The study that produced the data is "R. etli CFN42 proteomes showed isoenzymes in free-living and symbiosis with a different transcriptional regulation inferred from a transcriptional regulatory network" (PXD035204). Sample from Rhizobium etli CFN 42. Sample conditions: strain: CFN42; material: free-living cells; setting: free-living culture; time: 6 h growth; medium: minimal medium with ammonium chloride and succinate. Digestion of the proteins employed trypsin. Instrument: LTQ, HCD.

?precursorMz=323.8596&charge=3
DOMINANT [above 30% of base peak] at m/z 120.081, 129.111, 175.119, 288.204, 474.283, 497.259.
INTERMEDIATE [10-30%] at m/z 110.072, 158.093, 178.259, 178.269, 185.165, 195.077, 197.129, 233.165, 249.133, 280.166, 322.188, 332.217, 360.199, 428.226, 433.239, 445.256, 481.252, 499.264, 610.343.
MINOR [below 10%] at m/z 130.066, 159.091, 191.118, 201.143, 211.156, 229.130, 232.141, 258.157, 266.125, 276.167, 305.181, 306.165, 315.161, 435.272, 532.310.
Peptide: VLFLHQGR (very strong)
Mods: none
Elemental formula: C45H72N14O10
Monoisotopic mass: 968.5556 Da
Explained intensity: 45%
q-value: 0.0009
Protein: Probable amino acid ABC transporter, ATP-binding protein (RHE_PC00159, Q2K1K3)
Location: 224-231
Organism: Rhizobium etli
Neutral mass: 968.557 Da
Identified fragments:
m/z 110.072: immonium H
m/z 120.081: immonium F
m/z 158.093: y(1)-NH3
m/z 175.119: y(1)
m/z 185.165: a(2)
m/z 232.141: y(2)
m/z 249.133: y(4)++
m/z 266.125: internal HQ
m/z 360.199: y(3)
m/z 497.259: y(4)
m/z 610.343: y(5)